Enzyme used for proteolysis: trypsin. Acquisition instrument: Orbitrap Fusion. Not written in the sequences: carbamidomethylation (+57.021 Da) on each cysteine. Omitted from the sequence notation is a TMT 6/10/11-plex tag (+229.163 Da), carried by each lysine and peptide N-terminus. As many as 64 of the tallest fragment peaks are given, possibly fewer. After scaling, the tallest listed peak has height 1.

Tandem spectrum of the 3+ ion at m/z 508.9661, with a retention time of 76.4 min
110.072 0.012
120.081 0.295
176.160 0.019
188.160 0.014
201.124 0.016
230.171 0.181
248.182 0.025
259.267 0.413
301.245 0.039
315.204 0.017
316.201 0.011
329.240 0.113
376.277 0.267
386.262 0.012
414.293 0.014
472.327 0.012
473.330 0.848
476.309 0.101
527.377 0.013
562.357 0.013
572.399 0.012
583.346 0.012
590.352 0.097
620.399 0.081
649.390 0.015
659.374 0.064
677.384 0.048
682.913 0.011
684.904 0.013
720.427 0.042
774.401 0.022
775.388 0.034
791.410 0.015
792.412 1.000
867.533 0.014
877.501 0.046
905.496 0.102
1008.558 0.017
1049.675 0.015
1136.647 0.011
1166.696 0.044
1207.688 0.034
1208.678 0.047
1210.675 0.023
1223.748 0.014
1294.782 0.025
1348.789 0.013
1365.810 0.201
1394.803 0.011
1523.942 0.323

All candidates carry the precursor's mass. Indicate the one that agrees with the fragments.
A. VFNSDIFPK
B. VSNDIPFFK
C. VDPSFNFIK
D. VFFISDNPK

A.

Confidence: 99%
Peak assignments:
120.081 → immonium F
230.171 → tag ion
301.245 → a1
329.240 → b1
376.277 → y1
473.330 → y2
476.309 → b2
562.357 → a3
590.352 → b3
620.399 → y3
649.390 → a4
659.374 → b4-18
677.384 → b4
774.401 → b5-18
775.388 → b5-17
792.412 → b5
877.501 → a6
905.496 → b6